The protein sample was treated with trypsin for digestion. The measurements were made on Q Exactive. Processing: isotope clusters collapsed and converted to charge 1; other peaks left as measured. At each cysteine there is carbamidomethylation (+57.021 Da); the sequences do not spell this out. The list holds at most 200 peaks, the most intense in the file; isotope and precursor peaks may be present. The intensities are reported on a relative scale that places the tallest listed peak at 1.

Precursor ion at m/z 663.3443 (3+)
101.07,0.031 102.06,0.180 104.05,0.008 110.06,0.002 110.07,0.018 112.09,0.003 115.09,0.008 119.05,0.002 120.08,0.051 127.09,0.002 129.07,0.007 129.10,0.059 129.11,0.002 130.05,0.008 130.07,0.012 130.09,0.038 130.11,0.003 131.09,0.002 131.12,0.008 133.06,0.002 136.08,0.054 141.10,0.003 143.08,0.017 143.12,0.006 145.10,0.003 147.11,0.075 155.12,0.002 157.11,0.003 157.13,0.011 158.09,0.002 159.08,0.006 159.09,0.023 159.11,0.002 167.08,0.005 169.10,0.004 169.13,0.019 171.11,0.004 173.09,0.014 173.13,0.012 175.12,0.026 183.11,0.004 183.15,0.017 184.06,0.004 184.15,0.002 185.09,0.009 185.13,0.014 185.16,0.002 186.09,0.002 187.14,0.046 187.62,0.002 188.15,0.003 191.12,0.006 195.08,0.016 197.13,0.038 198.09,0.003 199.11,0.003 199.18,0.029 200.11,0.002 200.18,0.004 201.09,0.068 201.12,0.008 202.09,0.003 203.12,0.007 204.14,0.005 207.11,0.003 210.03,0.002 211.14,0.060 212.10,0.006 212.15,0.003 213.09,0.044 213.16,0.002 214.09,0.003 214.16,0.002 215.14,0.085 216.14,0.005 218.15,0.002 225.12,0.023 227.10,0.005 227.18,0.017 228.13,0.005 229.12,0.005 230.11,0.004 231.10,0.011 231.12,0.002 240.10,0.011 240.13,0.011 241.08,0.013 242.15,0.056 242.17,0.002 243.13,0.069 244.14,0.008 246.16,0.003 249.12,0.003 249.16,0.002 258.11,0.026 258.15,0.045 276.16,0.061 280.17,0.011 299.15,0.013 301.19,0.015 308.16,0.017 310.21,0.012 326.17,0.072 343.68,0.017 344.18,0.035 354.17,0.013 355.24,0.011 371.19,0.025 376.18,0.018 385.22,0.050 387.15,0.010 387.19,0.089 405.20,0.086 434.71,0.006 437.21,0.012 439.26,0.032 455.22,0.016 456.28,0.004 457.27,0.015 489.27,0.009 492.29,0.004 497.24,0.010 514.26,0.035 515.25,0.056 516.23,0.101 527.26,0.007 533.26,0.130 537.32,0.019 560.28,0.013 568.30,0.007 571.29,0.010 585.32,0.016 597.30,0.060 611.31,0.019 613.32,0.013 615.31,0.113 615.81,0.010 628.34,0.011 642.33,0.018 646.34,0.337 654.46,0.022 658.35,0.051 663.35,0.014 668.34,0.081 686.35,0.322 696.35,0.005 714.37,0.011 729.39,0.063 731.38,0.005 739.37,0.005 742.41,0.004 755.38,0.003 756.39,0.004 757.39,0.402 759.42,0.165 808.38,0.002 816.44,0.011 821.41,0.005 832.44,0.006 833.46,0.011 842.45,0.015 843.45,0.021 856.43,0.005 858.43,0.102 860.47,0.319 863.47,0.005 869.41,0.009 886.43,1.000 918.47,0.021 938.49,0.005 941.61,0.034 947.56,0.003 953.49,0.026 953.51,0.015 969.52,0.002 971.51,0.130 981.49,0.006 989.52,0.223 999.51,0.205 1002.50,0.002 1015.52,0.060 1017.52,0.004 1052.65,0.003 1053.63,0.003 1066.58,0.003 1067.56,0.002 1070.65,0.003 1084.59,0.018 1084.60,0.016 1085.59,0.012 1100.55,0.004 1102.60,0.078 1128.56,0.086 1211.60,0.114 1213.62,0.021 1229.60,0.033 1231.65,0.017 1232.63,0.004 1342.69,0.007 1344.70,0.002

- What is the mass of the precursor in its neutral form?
  Result 1987.011 Da; calc: (m/z − 1.00728) × 3.

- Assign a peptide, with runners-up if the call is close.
  RLDETAAELETLLQEEK [0.99]

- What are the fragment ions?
  101.07 Q immonium; 102.06 E immonium; 112.09 R-NH3 immonium; 115.09 int. AA-CO; 127.09 b2-NH3++; 129.10 y1-H2O; 129.11 a1; 130.09 y1-NH3; 131.09 y1-NH3 iso1; 143.08 int. AA; 145.10 int. TA-CO; 147.11 y1; 173.09 int. TA; 187.14 int. TL-CO; 188.15 int. TL-CO iso1; 197.13 int. TL-H2O; 199.18 int. LL-CO; 200.18 int. LL-CO iso1; 201.09 int. AE; 201.12 int. LD-CO; 202.09 int. AE iso1; 213.09 int. ET-H2O; 214.09 int. ET-H2O iso1; 214.16 int. LQ-CO; 215.14 int. TL; 216.14 int. TL iso1; 225.12 int. EL-H2O; 227.18 int. LL; 229.12 int. LD; 230.11 int. QE-CO; 231.10 int. ET; 240.10 int. QE-H2O; 242.15 int. LQ; 243.13 int. EL; 244.14 int. EL iso1; 249.12 b4-NH3++; 258.11 int. QE; 258.15 y2-H2O; 276.16 y2; 299.15 b5-H2O++; 308.16 b5++; 326.17 int. LET-H2O; 343.68 b6++; 344.18 int. LET; 355.24 int. LLQ; 371.19 int. LQE; 385.22 b3; 387.15 int. QEE; 387.19 y3-H2O; 405.20 y3; 434.71 b8-H2O++; 456.28 int. TLLQ; 457.27 int. LETL; 497.24 b4-NH3; 514.26 b4; 515.25 y4-H2O; 516.23 y4-NH3; 533.26 y4; 597.30 b5-H2O; 615.31 b5; 628.34 y5-H2O; 646.34 y5; 658.35 a6; 668.34 b6-H2O; 686.35 b6; 729.39 a7; 739.37 b7-H2O; 742.41 y6-NH3; 757.39 b7; 759.42 y6; 843.45 y7-NH3; 858.43 a8; 860.47 y7; 869.41 b8-NH3; 886.43 b8; 971.51 y8-H2O; 981.49 b9-H2O; 989.52 y8; 999.51 b9; 1084.59 y9-H2O; 1085.59 y9-H2O iso1; 1102.60 y9; 1128.56 b10; 1211.60 b11-H2O; 1213.62 y10-H2O; 1229.60 b11; 1231.65 y10; 1342.69 b12

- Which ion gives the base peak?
  Ion: b8. m/z: 886.43. Corresponds to the first 8 residues (RLDETAAE), charge 1+.